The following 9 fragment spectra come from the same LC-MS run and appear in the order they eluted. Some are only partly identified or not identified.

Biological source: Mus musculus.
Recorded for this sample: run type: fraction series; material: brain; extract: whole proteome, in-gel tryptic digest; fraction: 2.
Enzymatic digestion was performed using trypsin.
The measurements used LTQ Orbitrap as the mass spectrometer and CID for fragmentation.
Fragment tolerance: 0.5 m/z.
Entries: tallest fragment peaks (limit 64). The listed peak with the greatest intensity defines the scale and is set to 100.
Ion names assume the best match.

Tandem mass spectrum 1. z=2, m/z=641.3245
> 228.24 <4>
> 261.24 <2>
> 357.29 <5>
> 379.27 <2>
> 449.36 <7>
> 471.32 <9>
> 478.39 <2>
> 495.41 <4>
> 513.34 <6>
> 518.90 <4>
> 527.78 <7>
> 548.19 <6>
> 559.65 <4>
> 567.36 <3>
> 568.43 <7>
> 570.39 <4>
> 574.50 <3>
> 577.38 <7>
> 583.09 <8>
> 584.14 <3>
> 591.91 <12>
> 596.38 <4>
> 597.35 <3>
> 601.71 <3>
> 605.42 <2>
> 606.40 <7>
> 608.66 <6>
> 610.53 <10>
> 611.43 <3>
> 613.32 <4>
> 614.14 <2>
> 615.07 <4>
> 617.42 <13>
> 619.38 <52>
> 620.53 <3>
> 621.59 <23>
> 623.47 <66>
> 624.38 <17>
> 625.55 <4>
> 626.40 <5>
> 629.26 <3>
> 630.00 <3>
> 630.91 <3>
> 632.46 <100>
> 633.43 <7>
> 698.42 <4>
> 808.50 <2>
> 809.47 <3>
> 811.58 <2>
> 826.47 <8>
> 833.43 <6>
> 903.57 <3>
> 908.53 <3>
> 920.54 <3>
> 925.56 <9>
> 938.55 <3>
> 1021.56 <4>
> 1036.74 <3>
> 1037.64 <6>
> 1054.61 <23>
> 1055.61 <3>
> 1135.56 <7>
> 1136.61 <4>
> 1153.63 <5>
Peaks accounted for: none
Interpretation: unassigned

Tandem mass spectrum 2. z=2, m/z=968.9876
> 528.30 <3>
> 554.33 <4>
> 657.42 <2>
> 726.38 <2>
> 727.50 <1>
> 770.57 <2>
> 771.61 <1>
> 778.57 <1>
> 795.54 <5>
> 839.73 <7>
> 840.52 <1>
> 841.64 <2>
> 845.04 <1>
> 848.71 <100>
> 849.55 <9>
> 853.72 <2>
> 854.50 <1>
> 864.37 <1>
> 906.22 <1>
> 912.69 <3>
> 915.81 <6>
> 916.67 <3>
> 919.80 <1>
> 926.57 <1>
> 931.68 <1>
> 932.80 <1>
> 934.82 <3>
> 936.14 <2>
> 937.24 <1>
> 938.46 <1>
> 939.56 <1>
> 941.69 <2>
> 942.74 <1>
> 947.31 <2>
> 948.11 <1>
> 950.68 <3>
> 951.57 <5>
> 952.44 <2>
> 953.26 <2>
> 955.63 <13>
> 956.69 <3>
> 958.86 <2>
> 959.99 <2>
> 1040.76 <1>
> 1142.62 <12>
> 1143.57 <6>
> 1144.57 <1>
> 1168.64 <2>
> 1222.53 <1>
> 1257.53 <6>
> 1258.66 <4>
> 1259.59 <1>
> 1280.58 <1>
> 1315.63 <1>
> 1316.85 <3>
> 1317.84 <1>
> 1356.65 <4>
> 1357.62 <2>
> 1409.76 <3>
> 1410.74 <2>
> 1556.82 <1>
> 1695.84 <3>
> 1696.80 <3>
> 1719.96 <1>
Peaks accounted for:
y4 528.30
y5 657.42
y6 770.57
y10 1142.62
y11 1257.53
y12 1356.65
y16 1695.84
y16++ 848.71
y17++ 912.69
b8 795.54
b14 1409.76
b15 1556.82
y6 isotope 771.61
y10 isotope 1143.57
y11 isotope 1258.66
y12 isotope 1357.62
b14 isotope 1410.74
y16 isotope 1696.80
Interpretation: LKPGGQVDGDEALEFYAK
Chance of being right: 0.99
Mods: none
Intensity explained: 59%
Backbone bonds with an ion: 9 of 17
Protein's organism: Mus musculus
Cleavage: one end was not made by the enzyme
Order not shown by the fragments: P3-Q6, G9-A12, Y16-K18

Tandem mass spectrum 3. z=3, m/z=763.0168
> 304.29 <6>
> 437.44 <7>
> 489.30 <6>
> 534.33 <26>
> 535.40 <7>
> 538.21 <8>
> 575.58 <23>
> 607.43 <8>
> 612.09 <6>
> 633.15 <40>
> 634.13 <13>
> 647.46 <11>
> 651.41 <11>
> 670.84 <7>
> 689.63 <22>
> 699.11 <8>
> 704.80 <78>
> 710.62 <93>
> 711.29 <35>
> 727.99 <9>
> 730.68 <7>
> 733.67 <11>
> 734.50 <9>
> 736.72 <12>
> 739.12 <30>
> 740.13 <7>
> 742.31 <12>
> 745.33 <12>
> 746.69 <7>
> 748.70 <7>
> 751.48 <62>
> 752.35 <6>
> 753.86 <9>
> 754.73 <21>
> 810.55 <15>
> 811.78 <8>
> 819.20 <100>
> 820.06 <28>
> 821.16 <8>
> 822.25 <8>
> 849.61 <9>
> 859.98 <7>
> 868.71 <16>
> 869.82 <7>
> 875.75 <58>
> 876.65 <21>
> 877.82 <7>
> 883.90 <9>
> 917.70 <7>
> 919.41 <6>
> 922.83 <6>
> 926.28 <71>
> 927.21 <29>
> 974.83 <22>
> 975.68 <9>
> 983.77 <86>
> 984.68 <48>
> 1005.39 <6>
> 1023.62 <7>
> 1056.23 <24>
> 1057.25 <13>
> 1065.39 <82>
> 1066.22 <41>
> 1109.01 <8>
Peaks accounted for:
y4 534.33
y5 647.46
y7 849.61
y8++ 489.30
y10++ 575.58
y11++ 633.15
y12++ 689.63
y13++ 739.12
y14++ 819.20
y15++ 875.75
y16++ 926.28
y17++ 983.77
y18++ 1065.39
y18+++ 710.62
b5 538.21
b6 651.41
b9 1023.62
b9-H2O 1005.39
y4 isotope 535.40
Interpretation: ASYDTLC(cam)VLDGDKDSINC(pam)AR
Chance of being right: 0.70

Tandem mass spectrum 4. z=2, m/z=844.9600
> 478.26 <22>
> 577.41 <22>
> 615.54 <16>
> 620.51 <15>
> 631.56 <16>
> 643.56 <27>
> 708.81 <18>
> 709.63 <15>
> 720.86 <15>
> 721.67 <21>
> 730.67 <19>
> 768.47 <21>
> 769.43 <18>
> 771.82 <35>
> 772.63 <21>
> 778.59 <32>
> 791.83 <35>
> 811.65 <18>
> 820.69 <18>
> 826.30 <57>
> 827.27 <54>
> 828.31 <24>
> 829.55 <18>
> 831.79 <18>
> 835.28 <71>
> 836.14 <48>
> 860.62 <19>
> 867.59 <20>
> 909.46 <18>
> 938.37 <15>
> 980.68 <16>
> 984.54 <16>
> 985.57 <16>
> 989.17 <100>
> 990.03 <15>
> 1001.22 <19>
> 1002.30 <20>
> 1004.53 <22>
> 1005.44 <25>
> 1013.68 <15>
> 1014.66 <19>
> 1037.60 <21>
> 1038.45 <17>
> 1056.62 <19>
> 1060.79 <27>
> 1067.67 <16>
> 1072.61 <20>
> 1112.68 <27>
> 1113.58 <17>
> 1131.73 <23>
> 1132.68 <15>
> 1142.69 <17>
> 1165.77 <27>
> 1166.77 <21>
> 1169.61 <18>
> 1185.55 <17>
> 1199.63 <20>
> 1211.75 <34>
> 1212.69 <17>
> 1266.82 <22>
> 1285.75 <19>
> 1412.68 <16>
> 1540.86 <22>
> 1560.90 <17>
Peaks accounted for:
y5 631.56
y6 730.67
y7 867.59
y8 980.68
y10 1165.77
y11 1266.82
b8 820.69
b10 1056.62
b11 1169.61
b14 1540.86
parent-H2O++ 835.28
y10 isotope 1166.77
Interpretation: YGSLTGQLHVIELEK picked at isotope +2
Chance of being right: 0.80

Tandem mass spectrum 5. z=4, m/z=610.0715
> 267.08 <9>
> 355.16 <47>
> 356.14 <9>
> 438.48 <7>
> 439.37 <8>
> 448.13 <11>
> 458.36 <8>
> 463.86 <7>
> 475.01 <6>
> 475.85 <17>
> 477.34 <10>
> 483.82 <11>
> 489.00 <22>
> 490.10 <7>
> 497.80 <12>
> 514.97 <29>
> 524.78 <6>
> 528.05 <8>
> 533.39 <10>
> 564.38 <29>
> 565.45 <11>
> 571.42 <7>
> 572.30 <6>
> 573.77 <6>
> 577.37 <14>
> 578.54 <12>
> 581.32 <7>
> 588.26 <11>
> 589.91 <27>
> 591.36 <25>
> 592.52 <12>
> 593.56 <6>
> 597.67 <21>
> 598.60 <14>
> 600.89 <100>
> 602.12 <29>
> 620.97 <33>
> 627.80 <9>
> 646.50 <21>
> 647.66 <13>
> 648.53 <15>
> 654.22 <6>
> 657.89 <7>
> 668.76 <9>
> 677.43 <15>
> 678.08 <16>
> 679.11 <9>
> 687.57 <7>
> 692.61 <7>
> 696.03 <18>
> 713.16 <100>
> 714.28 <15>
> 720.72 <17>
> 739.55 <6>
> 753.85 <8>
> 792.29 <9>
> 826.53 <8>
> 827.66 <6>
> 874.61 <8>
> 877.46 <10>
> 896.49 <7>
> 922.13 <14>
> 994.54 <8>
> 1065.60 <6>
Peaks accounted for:
y4 477.34
y8++ 458.36
y9++ 514.97
y10++ 564.38
y11++ 620.97
y12++ 677.43
y13++ 713.16
y13+++ 475.85
b4 448.13
b8-NH3 896.49
b9-H2O 994.54
b10-H2O 1065.60
b11-H2O++ 589.91
b12-H2O++ 646.50
b17-H2O++ 922.13
Interpretation: EFGNLHNTVALLVLHSDVSSQR picked at isotope +1
Chance of being right: 0.70

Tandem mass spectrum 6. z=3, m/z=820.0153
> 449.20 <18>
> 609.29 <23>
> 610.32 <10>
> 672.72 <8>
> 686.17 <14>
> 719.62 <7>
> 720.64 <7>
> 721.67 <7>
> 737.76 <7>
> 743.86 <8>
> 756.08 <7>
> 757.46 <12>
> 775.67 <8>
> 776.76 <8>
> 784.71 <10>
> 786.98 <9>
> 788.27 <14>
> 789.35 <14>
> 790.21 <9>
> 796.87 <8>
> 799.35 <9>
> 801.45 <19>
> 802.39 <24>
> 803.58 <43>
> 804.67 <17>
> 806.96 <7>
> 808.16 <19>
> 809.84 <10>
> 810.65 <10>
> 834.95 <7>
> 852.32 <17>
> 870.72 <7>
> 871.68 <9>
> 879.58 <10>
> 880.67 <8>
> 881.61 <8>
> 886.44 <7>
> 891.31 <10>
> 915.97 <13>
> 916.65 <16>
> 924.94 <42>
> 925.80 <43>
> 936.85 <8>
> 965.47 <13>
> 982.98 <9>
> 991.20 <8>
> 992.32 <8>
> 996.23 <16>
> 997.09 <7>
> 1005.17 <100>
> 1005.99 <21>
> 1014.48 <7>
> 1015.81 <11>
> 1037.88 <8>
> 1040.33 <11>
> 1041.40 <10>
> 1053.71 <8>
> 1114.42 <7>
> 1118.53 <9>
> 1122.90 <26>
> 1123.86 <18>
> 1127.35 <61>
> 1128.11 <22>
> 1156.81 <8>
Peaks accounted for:
y3 449.20
y4 609.29
y6 852.32
y7 965.47
b13++ 803.58
b15++ 924.94
b16++ 1005.17
b17++ 1053.71
b18++ 1127.35
b12-H2O++ 737.76
y4 isotope 610.32
Interpretation: QATSHENLC(cam)QC(cam)YIGWC(cam)PFW picked at isotope +1
Chance of being right: 0.98
Mods: carbamidomethylation on C9, carbamidomethylation on C11 and carbamidomethylation on C16
Intensity explained: 36%
Backbone bonds with an ion: 6 of 18
Protein's organism: Mus musculus
Order not shown by the fragments: Q1-Y12, G14-W15

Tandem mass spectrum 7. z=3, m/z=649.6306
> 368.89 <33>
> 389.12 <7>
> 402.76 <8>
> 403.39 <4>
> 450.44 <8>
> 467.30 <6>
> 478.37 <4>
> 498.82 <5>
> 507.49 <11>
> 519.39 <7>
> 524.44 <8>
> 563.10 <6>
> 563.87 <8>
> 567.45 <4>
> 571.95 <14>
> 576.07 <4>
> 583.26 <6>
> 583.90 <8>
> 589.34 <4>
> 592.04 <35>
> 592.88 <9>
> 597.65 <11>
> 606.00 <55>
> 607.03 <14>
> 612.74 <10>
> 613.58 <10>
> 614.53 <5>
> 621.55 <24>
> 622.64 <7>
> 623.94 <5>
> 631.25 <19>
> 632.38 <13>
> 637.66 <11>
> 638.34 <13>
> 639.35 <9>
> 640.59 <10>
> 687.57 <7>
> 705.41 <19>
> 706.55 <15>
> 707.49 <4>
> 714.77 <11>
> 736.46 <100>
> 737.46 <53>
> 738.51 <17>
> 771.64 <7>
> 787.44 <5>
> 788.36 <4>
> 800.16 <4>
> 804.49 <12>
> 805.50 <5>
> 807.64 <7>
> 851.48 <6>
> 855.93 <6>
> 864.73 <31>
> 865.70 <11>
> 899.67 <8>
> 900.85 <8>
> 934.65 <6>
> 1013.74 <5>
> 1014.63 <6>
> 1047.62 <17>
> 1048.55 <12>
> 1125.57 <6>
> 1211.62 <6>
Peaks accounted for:
y6 736.46
y6++ 368.89
y7 899.67
y7++ 450.44
y8++ 507.49
y9++ 571.95
y10++ 621.55
y11++ 714.77
y12++ 771.64
y13++ 864.73
b4 519.39
b5 705.41
b6 804.49
b7++ 467.30
b8 1047.62
b9++ 606.00
b6-NH3 787.44
y6 isotope 737.46
b6 isotope 805.50
b8 isotope 1048.55
Interpretation: AFWNWVENYPDEFTK picked at isotope +1
Chance of being right: 0.45
Alternatives: AFWNWVEN(deam)YPDEFTK, 0.45; AFWN(deam)WVENYPDEFTK, 0.05
Protein's organism: Mus musculus

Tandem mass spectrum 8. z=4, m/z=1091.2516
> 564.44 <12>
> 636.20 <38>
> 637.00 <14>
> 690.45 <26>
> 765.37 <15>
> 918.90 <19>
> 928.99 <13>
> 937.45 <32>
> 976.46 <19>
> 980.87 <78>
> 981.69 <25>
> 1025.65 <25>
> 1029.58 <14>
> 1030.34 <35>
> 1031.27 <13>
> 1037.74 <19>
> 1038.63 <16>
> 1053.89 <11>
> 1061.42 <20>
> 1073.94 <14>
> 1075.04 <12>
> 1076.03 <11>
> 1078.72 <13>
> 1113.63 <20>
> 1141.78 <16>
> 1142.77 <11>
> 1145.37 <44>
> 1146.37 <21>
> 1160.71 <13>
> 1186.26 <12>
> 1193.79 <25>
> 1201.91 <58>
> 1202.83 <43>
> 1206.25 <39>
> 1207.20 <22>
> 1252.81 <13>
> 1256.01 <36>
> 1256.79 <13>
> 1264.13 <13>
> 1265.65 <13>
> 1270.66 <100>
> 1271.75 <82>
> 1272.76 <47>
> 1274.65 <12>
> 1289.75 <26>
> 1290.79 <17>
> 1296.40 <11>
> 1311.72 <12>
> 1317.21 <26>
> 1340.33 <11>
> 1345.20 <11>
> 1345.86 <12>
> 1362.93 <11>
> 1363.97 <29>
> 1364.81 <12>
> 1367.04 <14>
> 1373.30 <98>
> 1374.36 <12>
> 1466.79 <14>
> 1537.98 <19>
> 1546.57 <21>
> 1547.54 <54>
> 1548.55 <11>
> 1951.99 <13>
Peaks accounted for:
y7 765.37
y12 1270.66
y12++ 636.20
y17++ 937.45
y18++ 980.87
y19++ 1037.74
y22++ 1206.25
y23++ 1264.13
b5 564.44
b9 976.46
b11 1160.71
b12 1289.75
b21++ 1145.37
b22++ 1201.91
b28++ 1546.57
b36++ 1951.99
y12 isotope 1271.75
b12 isotope 1290.79
Interpretation: FAMDVPVSELAETDENSDPQIISPYEN(deam)VPSSSFFSAEPSK
Chance of being right: 0.65
Alternatives: FAMDVPVSELAETDEN(deam)SDPQIISPYENVPSSSFFSAEPSK, 0.10

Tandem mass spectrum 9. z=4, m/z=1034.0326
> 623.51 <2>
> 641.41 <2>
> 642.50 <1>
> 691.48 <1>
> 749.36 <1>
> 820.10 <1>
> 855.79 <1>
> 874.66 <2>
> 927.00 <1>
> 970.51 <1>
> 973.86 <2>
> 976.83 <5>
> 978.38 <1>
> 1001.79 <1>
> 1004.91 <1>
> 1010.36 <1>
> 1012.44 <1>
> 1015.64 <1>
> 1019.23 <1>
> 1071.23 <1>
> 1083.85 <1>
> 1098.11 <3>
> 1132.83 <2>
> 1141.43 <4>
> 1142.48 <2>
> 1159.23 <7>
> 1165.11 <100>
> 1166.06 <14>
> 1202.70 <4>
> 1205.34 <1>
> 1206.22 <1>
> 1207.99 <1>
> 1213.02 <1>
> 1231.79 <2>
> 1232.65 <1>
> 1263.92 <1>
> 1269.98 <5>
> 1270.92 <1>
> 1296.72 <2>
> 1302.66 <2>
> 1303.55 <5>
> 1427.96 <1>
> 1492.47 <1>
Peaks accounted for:
y19++ 976.83
y22++ 1141.43
y36+++ 1269.98
b6 641.41
b6 isotope 642.50
Interpretation: LLVDSLPPSTKPFQEAQSELNQAAADLNQSAGEVVHATR picked at isotope +1
Chance of being right: 0.40
Alternatives: LLVDSLPPSTKPFQEAQSELNQAAADLN(deam)QSAGEVVHATR, 0.15; LLVDSLPPSTKPFQEAQSELN(deam)QAAADLNQSAGEVVHATR, 0.10; LLVDSLPPSTKPFQEAQSELNQAAADLNQ(deam)SAGEVVHATR, 0.05